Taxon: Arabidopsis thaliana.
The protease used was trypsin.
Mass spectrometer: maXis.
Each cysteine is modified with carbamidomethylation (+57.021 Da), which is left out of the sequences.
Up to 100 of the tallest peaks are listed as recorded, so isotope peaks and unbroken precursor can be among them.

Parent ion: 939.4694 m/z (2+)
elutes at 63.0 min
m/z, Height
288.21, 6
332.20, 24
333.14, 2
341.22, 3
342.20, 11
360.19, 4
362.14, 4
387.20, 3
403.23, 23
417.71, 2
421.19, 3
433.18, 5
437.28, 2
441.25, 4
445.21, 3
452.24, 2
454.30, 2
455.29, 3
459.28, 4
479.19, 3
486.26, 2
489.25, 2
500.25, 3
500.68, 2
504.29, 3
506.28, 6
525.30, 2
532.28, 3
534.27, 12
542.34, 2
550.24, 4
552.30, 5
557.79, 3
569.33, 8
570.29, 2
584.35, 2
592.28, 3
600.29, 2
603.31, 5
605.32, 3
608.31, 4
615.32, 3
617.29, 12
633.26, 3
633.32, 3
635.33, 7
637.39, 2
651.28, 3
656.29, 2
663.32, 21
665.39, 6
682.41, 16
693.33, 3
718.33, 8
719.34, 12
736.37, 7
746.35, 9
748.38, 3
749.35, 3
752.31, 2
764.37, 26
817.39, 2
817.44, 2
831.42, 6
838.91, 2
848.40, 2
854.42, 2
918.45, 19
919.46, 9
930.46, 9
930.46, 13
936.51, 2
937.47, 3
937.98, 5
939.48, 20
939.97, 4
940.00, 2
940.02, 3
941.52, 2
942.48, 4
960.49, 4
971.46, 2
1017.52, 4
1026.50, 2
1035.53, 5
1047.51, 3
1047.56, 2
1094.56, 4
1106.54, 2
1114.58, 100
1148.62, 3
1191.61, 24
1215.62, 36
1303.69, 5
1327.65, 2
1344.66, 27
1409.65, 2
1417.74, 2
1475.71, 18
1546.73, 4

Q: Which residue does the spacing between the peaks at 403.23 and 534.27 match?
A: The difference is 131.04, which corresponds to methionine (M), residue mass 131.04.

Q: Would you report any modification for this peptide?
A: No, there is none to report.

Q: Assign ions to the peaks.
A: y2 at 288.21; y4 at 532.28; y5 at 603.31; y6 at 718.33; y7 at 831.42; y8 at 918.45; y9 at 1017.52; y10 at 1114.58; y10 2+ at 557.79; y11 at 1215.62; y11 2+ at 608.31; y12 at 1344.66; y14 at 1546.73; b3 at 332.20; b4 at 403.23; b5 at 534.27; b6 at 663.32; b7 at 764.37; b9 at 960.49; b10 at 1047.51; b14 at 1475.71; y9-H2O 2+ at 500.25; y12-NH3 at 1327.65; y15-NH3 2+ at 838.91; b7-H2O at 746.35; b9-H2O at 942.48; a5 at 506.28; a7 at 736.37; p-H2O 2+ at 930.46; MET internal at 362.14; AMET internal at 433.18; FAME internal at 479.19; y8 isotope at 919.46

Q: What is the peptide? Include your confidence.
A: ALFAMETPVSLDAEDIR
Posterior probability: 0.99